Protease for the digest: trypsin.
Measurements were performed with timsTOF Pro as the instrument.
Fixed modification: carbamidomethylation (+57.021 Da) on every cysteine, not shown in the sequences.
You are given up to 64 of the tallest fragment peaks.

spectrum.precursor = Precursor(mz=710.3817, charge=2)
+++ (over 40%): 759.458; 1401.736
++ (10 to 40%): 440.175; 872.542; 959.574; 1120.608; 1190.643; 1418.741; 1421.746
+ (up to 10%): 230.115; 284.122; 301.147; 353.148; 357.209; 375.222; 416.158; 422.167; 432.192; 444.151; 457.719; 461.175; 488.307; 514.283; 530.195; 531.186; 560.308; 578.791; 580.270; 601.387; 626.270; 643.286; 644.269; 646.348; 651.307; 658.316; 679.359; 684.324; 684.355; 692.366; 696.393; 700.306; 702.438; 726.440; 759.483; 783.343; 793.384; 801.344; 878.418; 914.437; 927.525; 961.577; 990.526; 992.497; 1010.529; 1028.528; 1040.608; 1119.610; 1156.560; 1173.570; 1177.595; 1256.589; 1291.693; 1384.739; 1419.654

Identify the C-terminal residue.
K, that is, lysine.

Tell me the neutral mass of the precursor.
1418.749 Da, which is the difference m/z − 1.00728 multiplied by 2.

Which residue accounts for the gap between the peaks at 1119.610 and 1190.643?
The gap comes to 71.033. The residue that fits is alanine (A), residue mass 71.037.

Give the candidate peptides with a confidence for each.
QTACSLGTLLEVK 99%

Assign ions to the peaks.
y3 (375.22), y4 (488.31), y5 (601.39), y6 (702.44), y7 (759.46), y8 (872.54), y9 (959.57), y10 (1119.61), y10++ (560.31), y11 (1190.64), y12 (1291.69), y12++ (646.35), b2 (230.12), b3 (301.15), b4 (461.18), y3-H2O (357.21), b3-NH3 (284.12), b4-NH3 (444.15), b5-H2O (530.20), b5-NH3 (531.19), b6-H2O (643.29), b6-NH3 (644.27), b7-H2O (700.31), b8-H2O (801.34), b9-H2O (914.44), b11-H2O (1156.56), int ACSL (432.19), y10 M+1 (1120.61)